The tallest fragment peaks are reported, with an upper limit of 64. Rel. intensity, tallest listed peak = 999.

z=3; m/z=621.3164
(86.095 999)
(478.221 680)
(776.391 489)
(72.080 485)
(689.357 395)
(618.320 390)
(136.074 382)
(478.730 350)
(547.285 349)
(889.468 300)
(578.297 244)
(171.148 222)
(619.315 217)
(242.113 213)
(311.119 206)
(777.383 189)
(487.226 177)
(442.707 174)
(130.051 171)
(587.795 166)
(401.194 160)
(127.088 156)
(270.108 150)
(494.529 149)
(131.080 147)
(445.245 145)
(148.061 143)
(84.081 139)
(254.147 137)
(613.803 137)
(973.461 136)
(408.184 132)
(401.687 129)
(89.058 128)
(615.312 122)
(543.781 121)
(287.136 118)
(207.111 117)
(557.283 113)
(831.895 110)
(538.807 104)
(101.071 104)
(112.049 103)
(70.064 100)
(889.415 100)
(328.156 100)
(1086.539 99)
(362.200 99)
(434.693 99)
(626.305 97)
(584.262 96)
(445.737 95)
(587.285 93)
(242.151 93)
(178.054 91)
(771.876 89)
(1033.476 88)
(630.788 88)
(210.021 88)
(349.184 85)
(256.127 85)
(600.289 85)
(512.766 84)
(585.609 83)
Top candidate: DK(+43.01)LDSAQTAISAAGGANTK (prob. 0.35)
Peaks accounted for: Imm-L/I at 86.095, b9-H2O++ at 478.221, y9 at 776.391, y8 at 689.357, y7 at 618.320, y6 at 547.285, y10 at 889.468, b11-H2O++ at 578.297, b9++ at 487.226, b8-H2O++ at 442.707, b7++ at 401.194, b2-NH3 at 270.108, y10++ at 445.245, Imm-K-NH3 at 84.081, b12-H2O++ at 613.803, b9 at 973.461, precursor-H2O+++ at 615.312, b10++ at 543.781, b2 at 287.136, Imm-Q at 101.071, b6-H2O++ at 328.156, b10 at 1086.539, y3 at 362.200, b5-H2O at 584.262, b11++ at 587.285

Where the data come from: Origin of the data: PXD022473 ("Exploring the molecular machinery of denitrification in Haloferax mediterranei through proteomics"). Sample origin: Haloferax mediterranei ATCC 33500. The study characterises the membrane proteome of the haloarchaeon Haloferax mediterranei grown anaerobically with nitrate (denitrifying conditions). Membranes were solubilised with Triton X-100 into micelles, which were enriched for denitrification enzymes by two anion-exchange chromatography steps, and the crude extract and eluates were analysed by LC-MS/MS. Conditions of this sample: strain: R-4 (ATCC 33500); material: membrane fraction (detergent micelles); genotype: wild type; treatment: anaerobic with 50 mM nitrate (denitrifying); time: 6 days anaerobic incubation; medium: 20% salt water with 0.5% yeast extract; extract: Triton X-100 solubilised membrane proteins; method: reversed-phase peptide LC, positive ESI QTOF, Auto MS/MS. The proteins underwent trypsin digestion. Frag. method: CID.